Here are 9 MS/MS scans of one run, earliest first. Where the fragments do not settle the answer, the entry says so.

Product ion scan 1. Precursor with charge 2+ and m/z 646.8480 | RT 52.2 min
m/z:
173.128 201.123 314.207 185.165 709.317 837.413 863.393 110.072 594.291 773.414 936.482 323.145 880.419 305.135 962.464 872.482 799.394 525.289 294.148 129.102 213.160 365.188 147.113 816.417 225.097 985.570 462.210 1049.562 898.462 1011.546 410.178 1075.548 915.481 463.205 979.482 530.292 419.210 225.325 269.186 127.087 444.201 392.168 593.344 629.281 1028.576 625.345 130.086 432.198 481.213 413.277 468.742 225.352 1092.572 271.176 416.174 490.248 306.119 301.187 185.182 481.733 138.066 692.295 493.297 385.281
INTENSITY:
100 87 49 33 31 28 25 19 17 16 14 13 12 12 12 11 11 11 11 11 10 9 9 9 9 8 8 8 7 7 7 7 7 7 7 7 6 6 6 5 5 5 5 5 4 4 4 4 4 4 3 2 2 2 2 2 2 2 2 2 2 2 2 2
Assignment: SILVK[+43.0058]DTQAM[+15.9949]K
Confidence: 0.90
Lower-ranked matches: none
Modifications: carbamylation on K5 and oxidation on M10
Bonds covered: 8 of 10
Annotation: 147.11 y1; 294.15 y2; 365.19 y3; 594.29 y5; 709.32 y6; 880.42 y7; 979.48 y8; 490.25 y8^2; 1092.57 y9; 201.12 b2; 314.21 b3; 413.28 b4; 129.10 y1-18; 130.09 y1-17; 301.19 y3-64; 530.29 y5-64; 692.30 y6-17; 816.42 y7-64; 863.39 y7-17; 432.20 y7-17^2; 962.46 y8-17; 481.73 y8-17^2; 1028.58 y9-64; 1075.55 y9-17; 173.13 a2; 385.28 a4; 185.17 int(LV-28); 213.16 int(LV); 271.18 int(VK[+43.0058])

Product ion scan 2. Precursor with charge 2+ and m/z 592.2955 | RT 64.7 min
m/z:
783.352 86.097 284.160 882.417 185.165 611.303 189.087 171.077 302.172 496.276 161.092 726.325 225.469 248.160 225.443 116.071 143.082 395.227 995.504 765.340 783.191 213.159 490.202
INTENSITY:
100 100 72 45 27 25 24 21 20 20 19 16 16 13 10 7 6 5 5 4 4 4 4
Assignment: TSLYLAASASAE
Confidence: 0.60
Lower-ranked matches: none of these - 0.40
Annotation: 882.42 y9; 995.50 y10; 189.09 b2; 302.17 b3; 171.08 b2-18; 284.16 b3-18; 161.09 a2; 143.08 int(AA); 86.10 L/I immonium

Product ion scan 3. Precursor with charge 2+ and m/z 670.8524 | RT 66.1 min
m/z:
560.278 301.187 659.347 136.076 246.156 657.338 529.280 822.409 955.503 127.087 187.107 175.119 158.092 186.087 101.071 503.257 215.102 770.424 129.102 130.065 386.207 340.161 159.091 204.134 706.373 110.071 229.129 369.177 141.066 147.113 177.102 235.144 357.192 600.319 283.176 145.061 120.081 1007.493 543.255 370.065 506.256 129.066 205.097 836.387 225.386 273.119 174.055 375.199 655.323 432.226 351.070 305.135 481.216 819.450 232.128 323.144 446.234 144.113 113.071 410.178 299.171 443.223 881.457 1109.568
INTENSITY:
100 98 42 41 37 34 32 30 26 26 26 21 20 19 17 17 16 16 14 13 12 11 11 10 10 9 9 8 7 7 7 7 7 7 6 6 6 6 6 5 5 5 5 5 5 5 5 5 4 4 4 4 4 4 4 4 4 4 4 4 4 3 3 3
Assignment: DVK[+43.0058]GQIGAPMPGK
Confidence: 0.90
Lower-ranked matches: none
Modifications: carbamylation on K3
Bonds covered: 11 of 12
Annotation: 147.11 y1; 204.13 y2; 301.19 y3; 432.23 y4; 529.28 y5; 600.32 y6; 657.34 y7; 770.42 y8; 955.50 y10; 215.10 b2; 386.21 b3; 443.22 b4; 129.10 y1-18; 283.18 y3-18; 881.46 y9-17; 1109.57 y11-17; 369.18 b3-17; 446.23 b9-18^2; 560.28 b11-18^2; 187.11 a2; 129.07 int(GA); 158.09 int(GQ-28); 186.09 int(GQ); 229.13 int(K[+43.0058]G); 299.17 int(GQI); 101.07 Q immonium

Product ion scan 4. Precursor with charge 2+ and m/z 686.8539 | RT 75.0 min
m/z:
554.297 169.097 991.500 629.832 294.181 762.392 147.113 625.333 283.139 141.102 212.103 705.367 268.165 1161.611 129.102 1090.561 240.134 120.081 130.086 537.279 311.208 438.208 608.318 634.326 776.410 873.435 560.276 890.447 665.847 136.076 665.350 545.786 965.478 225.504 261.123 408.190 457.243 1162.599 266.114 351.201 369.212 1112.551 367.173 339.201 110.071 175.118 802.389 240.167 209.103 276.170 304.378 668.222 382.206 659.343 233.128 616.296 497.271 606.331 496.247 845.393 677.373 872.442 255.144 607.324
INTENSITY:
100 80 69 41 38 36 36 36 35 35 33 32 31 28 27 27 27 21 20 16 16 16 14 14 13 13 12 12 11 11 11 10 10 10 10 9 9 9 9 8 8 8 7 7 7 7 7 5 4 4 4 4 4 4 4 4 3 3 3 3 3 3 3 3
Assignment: unknown

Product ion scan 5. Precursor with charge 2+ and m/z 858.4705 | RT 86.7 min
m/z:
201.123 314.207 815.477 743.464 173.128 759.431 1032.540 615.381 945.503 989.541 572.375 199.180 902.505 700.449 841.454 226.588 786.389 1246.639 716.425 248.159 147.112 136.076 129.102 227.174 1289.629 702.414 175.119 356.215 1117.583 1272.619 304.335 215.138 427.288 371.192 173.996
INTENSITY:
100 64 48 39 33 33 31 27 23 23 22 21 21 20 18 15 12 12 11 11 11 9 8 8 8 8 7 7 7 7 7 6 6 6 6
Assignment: TVIIEQSWGSPK[+43.0058]VTK
Confidence: 0.85
Lower-ranked matches: none of these - 0.15
Modifications: carbamylation on K12
Bonds covered: 10 of 14
Annotation: 147.11 y1; 248.16 y2; 615.38 y5; 702.41 y6; 759.43 y7; 945.50 y8; 1032.54 y9; 1289.63 y11; 201.12 b2; 314.21 b3; 427.29 b4; 129.10 y1-18; 1272.62 y11-17; 173.13 a2; 199.18 int(II-28); 227.17 int(II); 356.22 int(IIE); 371.19 int(IEQ)

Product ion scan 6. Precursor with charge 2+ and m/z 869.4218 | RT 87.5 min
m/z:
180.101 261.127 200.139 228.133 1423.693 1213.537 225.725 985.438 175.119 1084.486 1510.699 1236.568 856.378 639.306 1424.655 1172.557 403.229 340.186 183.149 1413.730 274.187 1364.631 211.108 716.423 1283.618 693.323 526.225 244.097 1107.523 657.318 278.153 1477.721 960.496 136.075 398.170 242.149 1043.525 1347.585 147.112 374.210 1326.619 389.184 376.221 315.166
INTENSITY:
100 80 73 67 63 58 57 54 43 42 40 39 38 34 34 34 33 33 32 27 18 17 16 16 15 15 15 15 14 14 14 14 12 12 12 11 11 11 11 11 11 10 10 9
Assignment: NISPIEVEYSQAEMK
Confidence: 0.99
Lower-ranked matches: none
Modifications: none
Bonds covered: 10 of 14
Annotation: 147.11 y1; 278.15 y2; 693.32 y6; 856.38 y7; 985.44 y8; 1084.49 y9; 1213.54 y10; 1326.62 y11; 1423.69 y12; 1510.70 y13; 228.13 b2; 315.17 b3; 261.13 y2-17; 389.18 y3-18; 211.11 b2-17; 200.14 a2; 340.19 int(PIE); 136.08 Y immonium

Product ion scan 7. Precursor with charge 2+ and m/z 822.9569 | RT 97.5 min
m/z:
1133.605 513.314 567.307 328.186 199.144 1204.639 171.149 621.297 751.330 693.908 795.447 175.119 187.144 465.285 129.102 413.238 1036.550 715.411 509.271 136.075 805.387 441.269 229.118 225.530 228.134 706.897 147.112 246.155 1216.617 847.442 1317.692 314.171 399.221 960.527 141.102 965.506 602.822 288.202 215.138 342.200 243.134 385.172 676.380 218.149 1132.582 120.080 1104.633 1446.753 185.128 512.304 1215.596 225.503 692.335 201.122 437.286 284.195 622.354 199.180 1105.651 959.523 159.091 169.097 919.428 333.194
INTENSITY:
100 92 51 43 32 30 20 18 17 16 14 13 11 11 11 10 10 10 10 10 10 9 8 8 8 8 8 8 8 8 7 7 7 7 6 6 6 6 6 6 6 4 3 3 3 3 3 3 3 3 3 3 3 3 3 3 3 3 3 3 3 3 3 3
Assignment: VVEIAPAAH[+15.9949]LDPQLR
Confidence: 0.70
Lower-ranked matches: none of these - 0.30
Annotation: 175.12 y1; 288.20 y2; 513.31 y4; 965.51 y8; 1036.55 y9; 1133.61 y10; 567.31 y10^2; 1204.64 y11; 602.82 y11^2; 1446.75 y13; 199.14 b2; 328.19 b3; 441.27 b4; 512.30 b5; 1132.58 b11; 171.15 a2; 141.10 int(AP-28); 169.10 int(AP); 185.13 int(IA); 201.12 int(VE-28); 215.14 int(EI-28); 229.12 int(VE); 243.13 int(EI); 314.17 int(EIA); 342.20 int(VEI); 413.24 int(VEIA); 621.30 int(PAAH[+15.9949]LD)

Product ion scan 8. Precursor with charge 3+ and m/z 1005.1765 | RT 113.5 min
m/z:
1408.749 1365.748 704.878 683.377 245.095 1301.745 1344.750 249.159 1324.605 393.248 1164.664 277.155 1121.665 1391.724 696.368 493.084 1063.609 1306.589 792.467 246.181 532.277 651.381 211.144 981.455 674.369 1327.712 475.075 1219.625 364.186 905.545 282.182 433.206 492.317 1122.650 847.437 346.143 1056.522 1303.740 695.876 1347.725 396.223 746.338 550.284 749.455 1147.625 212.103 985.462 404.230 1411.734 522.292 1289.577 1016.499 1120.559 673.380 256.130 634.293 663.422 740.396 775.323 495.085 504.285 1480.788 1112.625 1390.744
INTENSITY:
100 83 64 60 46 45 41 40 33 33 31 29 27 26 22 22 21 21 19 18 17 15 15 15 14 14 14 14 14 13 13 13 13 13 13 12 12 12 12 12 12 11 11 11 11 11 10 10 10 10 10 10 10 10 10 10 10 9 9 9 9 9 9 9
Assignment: YLSSVSSQETQGGPLAPM[+15.9949]TGTIEK[+43.0058]VFVK
Confidence: 0.85
Lower-ranked matches: none of these - 0.15
Modifications: oxidation on M18 and carbamylation on K24
Bonds covered: 15 of 27
Annotation: 246.18 y2; 393.25 y3; 492.32 y4; 663.42 y5; 792.47 y6; 905.55 y7; 1063.61 y9; 1164.66 y10; 1408.75 y12; 704.88 y12^2; 740.40 y13^2; 277.16 b2; 364.19 b3; 550.28 b5; 981.46 b9; 1324.61 b13; 1147.63 y10-17; 1344.75 y12-64; 1390.74 y12-18; 1391.72 y12-17; 695.88 y12-18^2; 696.37 y12-17^2; 433.21 b4-18; 532.28 b5-18; 1306.59 b13-18; 249.16 a2; 522.29 a5; 211.14 int(PL); 212.10 int(GGP); 245.10 int(PM[+15.9949]); 282.18 int(PLA); 346.14 int(PM[+15.9949]T)

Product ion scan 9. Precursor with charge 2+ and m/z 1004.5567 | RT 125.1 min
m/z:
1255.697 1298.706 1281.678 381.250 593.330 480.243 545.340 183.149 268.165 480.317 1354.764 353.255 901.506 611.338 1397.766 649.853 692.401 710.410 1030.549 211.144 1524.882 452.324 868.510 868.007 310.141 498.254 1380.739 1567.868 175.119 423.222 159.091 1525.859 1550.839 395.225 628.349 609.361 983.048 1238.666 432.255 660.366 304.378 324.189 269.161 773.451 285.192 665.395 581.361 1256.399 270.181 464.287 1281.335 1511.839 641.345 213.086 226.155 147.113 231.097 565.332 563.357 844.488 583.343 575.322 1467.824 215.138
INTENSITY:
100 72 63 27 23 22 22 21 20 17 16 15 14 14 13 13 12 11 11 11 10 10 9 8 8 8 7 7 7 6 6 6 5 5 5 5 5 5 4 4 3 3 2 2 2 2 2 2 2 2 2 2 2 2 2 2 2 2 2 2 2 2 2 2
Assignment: ETPIGLVPK[+43.0058]EGALDLSGLR
Confidence: 0.90
Lower-ranked matches: none
Modifications: carbamylation on K9
Bonds covered: 13 of 18
Annotation: 175.12 y1; 432.26 y4; 545.34 y5; 660.37 y6; 773.45 y7; 844.49 y8; 901.51 y9; 1030.55 y10; 1298.71 y12; 649.85 y12^2; 1397.77 y13; 1567.87 y15; 231.10 b2; 498.25 b5; 611.34 b6; 710.41 b7; 1281.68 y12-17; 641.35 y12-17^2; 1380.74 y13-17; 1550.84 y15-17; 213.09 b2-18; 310.14 b3-18; 423.22 b4-18; 480.24 b5-18; 593.33 b6-18; 692.40 b7-18; 583.34 a6; 183.15 int(PI-28); 211.14 int(PI); 268.17 int(PIG); 269.16 int(PK[+43.0058]); 270.18 int(GLV); 381.25 int(PIGL); 480.32 int(PIGLV)

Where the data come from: Sample origin: Homo sapiens. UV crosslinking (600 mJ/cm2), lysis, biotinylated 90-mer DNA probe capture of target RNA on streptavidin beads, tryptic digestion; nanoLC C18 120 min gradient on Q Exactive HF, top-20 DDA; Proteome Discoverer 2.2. Recorded for this sample: strain: SH-SY5Y; material: cells; genotype: stably expressing Tau minigene; treatment: Tau minigene pre-mRNA probe pull-down; extract: RNA antisense purification after UV crosslinking. Digest: trypsin. MS2 spectra: HCD, acquired on Q Exactive HF.